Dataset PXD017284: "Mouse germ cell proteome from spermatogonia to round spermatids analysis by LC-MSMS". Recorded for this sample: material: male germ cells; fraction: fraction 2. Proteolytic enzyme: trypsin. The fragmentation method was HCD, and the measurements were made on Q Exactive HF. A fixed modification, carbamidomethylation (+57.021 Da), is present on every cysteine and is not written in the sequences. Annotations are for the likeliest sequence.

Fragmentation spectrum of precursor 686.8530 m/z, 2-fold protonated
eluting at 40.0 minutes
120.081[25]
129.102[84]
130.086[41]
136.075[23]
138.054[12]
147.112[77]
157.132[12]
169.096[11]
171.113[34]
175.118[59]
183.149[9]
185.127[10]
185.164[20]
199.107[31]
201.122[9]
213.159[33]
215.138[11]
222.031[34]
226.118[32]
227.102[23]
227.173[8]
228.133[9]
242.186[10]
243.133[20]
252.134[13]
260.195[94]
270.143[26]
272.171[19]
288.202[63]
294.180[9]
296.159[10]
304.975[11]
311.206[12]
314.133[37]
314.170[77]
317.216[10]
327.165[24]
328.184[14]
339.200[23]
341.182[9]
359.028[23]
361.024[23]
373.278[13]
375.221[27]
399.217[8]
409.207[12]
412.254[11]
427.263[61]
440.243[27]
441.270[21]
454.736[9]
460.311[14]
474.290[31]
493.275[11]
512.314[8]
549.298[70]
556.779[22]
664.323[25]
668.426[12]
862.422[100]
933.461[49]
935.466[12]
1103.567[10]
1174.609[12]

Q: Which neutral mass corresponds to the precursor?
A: M = (m/z − 1.00728) × 2 = 1371.691 Da.

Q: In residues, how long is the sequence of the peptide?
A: 14 amino acid residues.

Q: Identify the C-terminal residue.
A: Arginine, written R.

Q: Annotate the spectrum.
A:
* 175.118 = y1
* 549.298 = y5
* 664.323 = y6
* 862.422 = y8
* 933.461 = y9
* 1103.567 = y11
* 1174.609 = y12
* 199.107 = b2
* 270.143 = b3
* 327.165 = b4
* 252.134 = b3-H2O
* 493.275 = b6-H2O
* 171.113 = a2
* 226.118 = internal-PAG
* 314.133 = internal-PTN(deam)
* 339.200 = internal-PAGL

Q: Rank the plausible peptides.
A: {"TPAGLAPTN(deam)LSSSR": "99%"}

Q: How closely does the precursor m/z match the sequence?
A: The theoretical m/z is 686.8570, which gives an error of -5.8 ppm.